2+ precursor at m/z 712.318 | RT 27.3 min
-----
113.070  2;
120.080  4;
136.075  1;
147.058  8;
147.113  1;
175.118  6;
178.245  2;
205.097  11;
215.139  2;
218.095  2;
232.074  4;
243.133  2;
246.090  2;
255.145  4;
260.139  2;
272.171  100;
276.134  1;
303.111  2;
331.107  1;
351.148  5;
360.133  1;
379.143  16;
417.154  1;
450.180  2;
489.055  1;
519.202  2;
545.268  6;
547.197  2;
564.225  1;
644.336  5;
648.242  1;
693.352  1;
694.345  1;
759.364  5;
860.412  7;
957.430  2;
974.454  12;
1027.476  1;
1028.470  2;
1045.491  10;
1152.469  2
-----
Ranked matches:
1. (carb)-FGMANTDVTGDPR	possible
Ion assignments: {"Imm-F": 120.080, "y1": 175.118, "y2-17": 255.145, "y2": 272.171, "a3": 351.148, "b3": 379.143, "b4": 450.180, "y5": 545.268, "b5-17": 547.197, "b5": 564.225, "y6": 644.336, "b6-17": 648.242, "y7": 759.364, "y8": 860.412, "y9-17": 957.430, "y9": 974.454, "y10-18": 1027.476, "y10-17": 1028.470, "y10": 1045.491, "b11": 1152.469}

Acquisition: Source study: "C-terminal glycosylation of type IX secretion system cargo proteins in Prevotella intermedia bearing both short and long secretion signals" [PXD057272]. The sample analysed here came from Prevotella intermedia ATCC 25611 = DSM 20706. Experimental condition: strain: ATCC 25611; medium: brain-heart infusion and tryptic soy broth with hemin, vitamin K and cysteine; time: 24 h growth. The protein sample was treated with trypsin for digestion. Acquisition instrument: Orbitrap Fusion Lumos.